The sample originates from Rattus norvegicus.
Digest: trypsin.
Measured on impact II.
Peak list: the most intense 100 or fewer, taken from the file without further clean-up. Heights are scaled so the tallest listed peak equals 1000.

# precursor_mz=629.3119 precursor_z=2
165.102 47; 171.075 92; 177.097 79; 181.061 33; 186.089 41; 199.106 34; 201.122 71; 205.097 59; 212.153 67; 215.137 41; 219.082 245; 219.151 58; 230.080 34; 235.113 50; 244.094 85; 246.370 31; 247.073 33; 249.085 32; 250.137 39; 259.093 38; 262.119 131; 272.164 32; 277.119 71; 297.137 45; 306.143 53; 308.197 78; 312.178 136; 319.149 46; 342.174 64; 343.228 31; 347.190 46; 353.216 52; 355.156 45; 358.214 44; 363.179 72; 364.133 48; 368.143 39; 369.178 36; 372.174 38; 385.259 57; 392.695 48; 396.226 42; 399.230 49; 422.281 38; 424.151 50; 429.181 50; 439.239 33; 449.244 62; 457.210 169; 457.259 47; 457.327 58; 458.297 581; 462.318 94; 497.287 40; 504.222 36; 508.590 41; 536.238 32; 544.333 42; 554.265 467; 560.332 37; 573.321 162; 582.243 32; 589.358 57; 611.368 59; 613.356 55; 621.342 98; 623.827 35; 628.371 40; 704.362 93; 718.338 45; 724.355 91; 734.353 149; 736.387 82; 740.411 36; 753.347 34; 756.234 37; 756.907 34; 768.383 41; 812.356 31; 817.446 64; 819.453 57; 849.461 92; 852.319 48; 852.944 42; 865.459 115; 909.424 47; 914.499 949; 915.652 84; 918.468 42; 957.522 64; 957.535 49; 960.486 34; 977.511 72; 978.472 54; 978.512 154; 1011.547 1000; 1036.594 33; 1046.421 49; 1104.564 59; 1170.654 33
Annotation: 199.106 = int(PT) | 215.137 = int(TL) | 219.082 = a(2) | 247.073 = b(2) | 308.197 = int(PPL) | 343.228 = y(3)-H2O | 439.239 = int(MPPL) | 449.244 = y(8)-NH3^2+ | 457.210 = int(PLMD) | 458.297 = y(4) | 554.265 = b(5) | 573.321 = y(5) | 704.362 = y(6) | 817.446 = y(7) | 914.499 = y(8) | 1011.547 = y(9)
Peptide call: DMPPLMDPTLK
P(correct): 0.99
Error: -4.2 ppm | Source protein: glutathione transferase (Gstt3, A0A8I6GKZ0) | Taxon: Rattus norvegicus | Measured neutral mass: 1256.609 Da | Residues whose order the peaks leave open: D1-M2, P8-K11